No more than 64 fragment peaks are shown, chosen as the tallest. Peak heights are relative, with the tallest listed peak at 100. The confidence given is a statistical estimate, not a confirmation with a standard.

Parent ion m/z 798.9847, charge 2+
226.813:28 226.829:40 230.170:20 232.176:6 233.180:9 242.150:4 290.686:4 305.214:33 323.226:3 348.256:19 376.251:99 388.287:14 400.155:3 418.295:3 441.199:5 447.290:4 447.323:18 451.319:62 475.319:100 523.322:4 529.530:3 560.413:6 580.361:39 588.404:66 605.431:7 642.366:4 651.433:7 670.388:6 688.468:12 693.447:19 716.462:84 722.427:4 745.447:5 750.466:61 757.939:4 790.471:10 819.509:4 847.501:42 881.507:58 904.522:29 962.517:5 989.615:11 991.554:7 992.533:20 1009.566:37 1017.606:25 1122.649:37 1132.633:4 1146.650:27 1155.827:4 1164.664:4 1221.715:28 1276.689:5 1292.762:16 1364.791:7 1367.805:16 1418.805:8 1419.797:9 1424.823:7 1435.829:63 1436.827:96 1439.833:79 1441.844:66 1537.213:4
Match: [+304.2071]-AVLQMGLEK[+304.2071] (99%)
Molecular formula: C59[13C]14H127N13[15N]4O19S | Calculated mass: 1595.9566 Da | Precursor error: -1.1 ppm | Explained intensity: 62% | Cleavages seen: 8 of 8 | Protein: Mannose-6-phosphate isomerase (manA, Q6MJ64) | Position in protein: 301-309 | Stretches of unproven order: none
Interpreted peaks:
242.150  int. LQ
305.214  intact tag
348.256  a1
376.251  b1
447.323  a2
451.319  y1
475.319  b2
560.413  a3
580.361  y2
588.404  b3
688.468  a4
693.447  y3
716.462  b4
750.466  y4
790.471  precursor-NH3++
819.509  a5
847.501  b5
881.507  y5
904.522  b6
989.615  a7
991.554  y6-H2O
992.533  y6-NH3
1009.566  y6
1017.606  b7
1122.649  y7
1146.650  b8
1221.715  y8

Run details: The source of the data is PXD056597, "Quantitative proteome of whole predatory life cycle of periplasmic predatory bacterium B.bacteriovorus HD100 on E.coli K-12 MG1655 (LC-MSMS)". Sample species: Bdellovibrio bacteriovorus HD100. Proteolysis: trypsin. Spectra were acquired on Orbitrap Fusion Lumos.